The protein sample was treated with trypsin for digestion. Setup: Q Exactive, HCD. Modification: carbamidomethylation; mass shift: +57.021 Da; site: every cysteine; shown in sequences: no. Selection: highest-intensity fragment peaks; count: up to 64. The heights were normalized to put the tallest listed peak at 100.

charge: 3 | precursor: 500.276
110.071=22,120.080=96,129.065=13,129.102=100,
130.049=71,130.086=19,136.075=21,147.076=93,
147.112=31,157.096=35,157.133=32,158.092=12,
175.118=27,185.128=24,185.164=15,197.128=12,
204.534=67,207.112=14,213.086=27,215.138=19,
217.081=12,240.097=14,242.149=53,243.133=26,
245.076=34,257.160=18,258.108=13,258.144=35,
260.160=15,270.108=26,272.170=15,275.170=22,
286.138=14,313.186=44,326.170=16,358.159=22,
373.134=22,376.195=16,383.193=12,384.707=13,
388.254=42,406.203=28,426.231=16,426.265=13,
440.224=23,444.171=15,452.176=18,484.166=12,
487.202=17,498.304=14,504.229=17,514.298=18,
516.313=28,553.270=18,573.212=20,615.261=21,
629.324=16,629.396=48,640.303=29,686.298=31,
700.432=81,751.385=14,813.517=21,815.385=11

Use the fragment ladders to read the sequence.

Precursor m/z = 500.276, charge = 3+, neutral mass = 1497.806 Da.

Series: y; read from: C-terminus; start: water plus a proton (19.018):
y1 147.112: +128.094 = K
y2 275.170: +128.058 = Q
y3 388.254: +113.084 = L/I
y4 516.313: +128.059 = Q
y5 629.396: +113.083 = L/I
y6 700.432: +71.036 = A
y7 813.517: +113.085 = L/I
Intact peptide (MH+) less the final y ion: 685.30 = a gap of unknown composition

b series (read from the N-terminus; start 1.007, a proton):
b2 243.133: +242.126 = a gap consistent with E + L/I, or K + N
b3 358.159: +115.026 = D
b4 487.202: +129.043 = E
b5 615.261: +128.059 = Q
b6 686.298: +71.037 = A

Result: <gap 242.126>DEQALALQLQK, incomplete where a mass is shown. L = Leu or Ile.

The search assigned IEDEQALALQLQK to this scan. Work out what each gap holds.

242.126: IE, 242.127 by calculation
The whole peptide comes to 1497.804 Da, against 1497.806 measured.

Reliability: secure, 99%
Marked peaks: 129.102 is y1-H2O, 130.086 is y1-NH3, 147.112 is y1, 215.138 is a2, 243.133 is b2, 257.160 is y2-H2O, 258.144 is y2-NH3, 275.170 is y2, 313.186 is int(QAL), 358.159 is b3, 373.134 is int(DEQ), 388.254 is y3, 444.171 is int(DEQA), 487.202 is b4, 498.304 is y4-H2O, 516.313 is y4, 615.261 is b5, 629.396 is y5, 686.298 is b6, 700.432 is y6, 813.517 is y7